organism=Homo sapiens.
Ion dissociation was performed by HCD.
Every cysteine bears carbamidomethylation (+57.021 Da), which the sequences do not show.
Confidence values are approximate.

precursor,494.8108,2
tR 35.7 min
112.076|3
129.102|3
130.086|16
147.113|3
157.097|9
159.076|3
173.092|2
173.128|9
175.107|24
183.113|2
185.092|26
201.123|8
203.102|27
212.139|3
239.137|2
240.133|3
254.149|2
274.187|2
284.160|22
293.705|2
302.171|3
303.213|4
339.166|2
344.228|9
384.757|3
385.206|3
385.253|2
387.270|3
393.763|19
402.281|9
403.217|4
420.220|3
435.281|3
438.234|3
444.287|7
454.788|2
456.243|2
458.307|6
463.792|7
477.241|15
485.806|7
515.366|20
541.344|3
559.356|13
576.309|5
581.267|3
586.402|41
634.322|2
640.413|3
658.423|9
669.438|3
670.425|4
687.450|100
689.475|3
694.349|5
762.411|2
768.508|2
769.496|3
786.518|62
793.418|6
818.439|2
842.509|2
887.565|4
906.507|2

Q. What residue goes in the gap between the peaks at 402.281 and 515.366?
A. For a gap of 113.085, the match is leucine or isoleucine (L/I), with residue mass 113.084.

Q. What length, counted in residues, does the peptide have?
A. 9 residues long.

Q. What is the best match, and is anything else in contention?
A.
1. TTVTALVRK (confidence 99%)

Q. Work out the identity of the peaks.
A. 129.102: y1-H2O, 130.086: y1-NH3, 147.113: y1, 173.092: internal-TA, 173.128: internal-TV-CO, 175.107: a2, 183.113: internal-TV-H2O, 185.092: b2-H2O, 201.123: internal-TV, 203.102: b2, 284.160: b3-H2O, 293.705: y5²⁺, 302.171: b3, 303.213: y2, 344.228: y6²⁺, 384.757: y7-H2O²⁺, 385.206: b4-H2O, 385.253: y3-NH3, 393.763: y7²⁺, 402.281: y3, 403.217: b4, 435.281: y8-H2O²⁺, 444.287: y8²⁺, 456.243: b5-H2O, 485.806: prec-H2O²⁺, 515.366: y4, 586.402: y5, 669.438: y6-H2O, 670.425: y6-NH3, 687.450: y6, 768.508: y7-H2O, 769.496: y7-NH3, 786.518: y7, 842.509: b8, 887.565: y8

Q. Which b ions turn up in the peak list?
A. b2, b3, b4 and b8.

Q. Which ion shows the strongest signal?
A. The signal at m/z 687.450 is annotated y6: the last 6 residues (TALVRK), charge 1+.